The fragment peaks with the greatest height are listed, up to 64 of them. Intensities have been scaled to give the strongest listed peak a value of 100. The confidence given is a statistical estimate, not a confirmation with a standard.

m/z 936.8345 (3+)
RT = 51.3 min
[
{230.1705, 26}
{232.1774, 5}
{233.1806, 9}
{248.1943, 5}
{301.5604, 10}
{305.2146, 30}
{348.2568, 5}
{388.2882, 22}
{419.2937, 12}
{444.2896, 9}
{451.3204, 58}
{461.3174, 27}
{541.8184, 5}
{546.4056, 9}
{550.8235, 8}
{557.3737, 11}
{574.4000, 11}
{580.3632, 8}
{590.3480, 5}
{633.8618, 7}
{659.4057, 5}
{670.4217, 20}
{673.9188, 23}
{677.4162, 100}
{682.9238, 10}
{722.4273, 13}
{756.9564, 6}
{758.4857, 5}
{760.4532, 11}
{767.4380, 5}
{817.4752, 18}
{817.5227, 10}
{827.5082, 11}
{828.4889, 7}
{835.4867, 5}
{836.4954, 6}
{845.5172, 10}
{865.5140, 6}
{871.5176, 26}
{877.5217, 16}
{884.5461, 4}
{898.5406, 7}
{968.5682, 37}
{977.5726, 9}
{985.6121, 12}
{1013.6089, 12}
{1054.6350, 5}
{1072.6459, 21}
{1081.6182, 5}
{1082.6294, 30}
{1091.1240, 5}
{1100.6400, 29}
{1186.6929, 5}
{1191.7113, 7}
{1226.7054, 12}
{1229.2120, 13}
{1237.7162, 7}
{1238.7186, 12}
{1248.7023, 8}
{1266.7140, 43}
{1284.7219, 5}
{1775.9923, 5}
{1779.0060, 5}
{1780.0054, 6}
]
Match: (tmtpro)-RLPSSPASPS(ph)PK(tmtpro)GT(ph)PEK(tmtpro) - 95%
Formula: C99[13C]21H203N25[15N]6O40P2; Backbone bonds with an ion: 9 of 16; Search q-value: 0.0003; Organism: Mus musculus; Order not fixed by the main ion series: P3-S4, P6-A7, P9-T14
Fragment matches: 305.2146 -> intact tag, 451.3204 -> y1, 461.3174 -> b1, 541.8184 -> b8-H2O++, 546.4056 -> a2, 550.8235 -> b8++, 557.3737 -> b2-NH3, 574.4000 -> b2, 580.3632 -> y2, 590.3480 -> b9-H2O++, 633.8618 -> b10-H3PO4++, 659.4057 -> y3-H2O, 673.9188 -> y7-H3PO4++, 677.4162 -> y3, 758.4857 -> b4, 760.4532 -> y4-H3PO4, 817.4752 -> y5-H3PO4, 817.5227 -> a5, 827.5082 -> b5-H2O, 828.4889 -> b5-NH3, 845.5172 -> b5, 898.5406 -> b12-H3PO4++, 985.6121 -> a7, 1013.6089 -> b7, 1072.6459 -> a8, 1082.6294 -> b8-H2O, 1100.6400 -> b8, 1266.7140 -> b10-H3PO4

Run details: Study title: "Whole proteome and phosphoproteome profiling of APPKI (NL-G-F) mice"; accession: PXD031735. Sample: Mus musculus. Experimental condition: material: brain. Peptides were produced with trypsin as the protease. Data were collected with HCD fragmentation on Q Exactive HF.